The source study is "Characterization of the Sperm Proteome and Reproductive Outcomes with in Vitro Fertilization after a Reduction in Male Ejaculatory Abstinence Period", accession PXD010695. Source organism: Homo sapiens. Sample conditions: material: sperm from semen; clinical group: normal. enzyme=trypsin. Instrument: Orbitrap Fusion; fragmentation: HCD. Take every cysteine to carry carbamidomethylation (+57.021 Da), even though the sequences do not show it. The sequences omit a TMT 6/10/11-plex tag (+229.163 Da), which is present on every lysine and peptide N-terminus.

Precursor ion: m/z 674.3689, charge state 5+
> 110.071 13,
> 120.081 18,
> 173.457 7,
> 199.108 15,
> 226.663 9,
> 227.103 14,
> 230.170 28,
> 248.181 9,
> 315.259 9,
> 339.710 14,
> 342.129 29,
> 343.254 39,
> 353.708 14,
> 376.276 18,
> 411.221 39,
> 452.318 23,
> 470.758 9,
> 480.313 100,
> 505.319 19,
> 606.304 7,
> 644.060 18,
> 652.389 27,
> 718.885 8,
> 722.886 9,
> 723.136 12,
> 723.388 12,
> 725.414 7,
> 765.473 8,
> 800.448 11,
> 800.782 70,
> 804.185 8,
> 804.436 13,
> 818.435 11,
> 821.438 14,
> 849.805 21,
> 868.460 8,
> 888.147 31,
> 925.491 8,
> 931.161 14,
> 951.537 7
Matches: {"LHPEDFPEEDKKTYGEIFEK": "firm"}
Mods: only the fixed ones
Chemical formula: C144[13C]16H243N29[15N]4O45
Calculated monoisotopic mass: 3366.8159 Da
Intensity explained: 80%
Backbone bonds with an ion: 13 of 19
Protein match: NADH dehydrogenase [ubiquinone] 1 subunit C2 (NDUFC2, O95298)
Measured neutral mass: 3366.808 Da
Assigned peaks:
480.313: b2
800.782: y14+++
343.254: b1
411.221: b5++
888.147: y16+++
342.129: internal PED
230.170: whole tag
652.389: y3
452.318: a2
849.805: y15+++
505.319: y2
644.060: y10+++
120.081: imm. F
376.276: y1
199.108: internal PE-CO
821.438: b5
227.103: internal PE
931.161: y17+++
353.708: b4++
110.071: imm. H
315.259: a1
765.473: y4
868.460: b16+++
725.414: y12+++
951.537: y6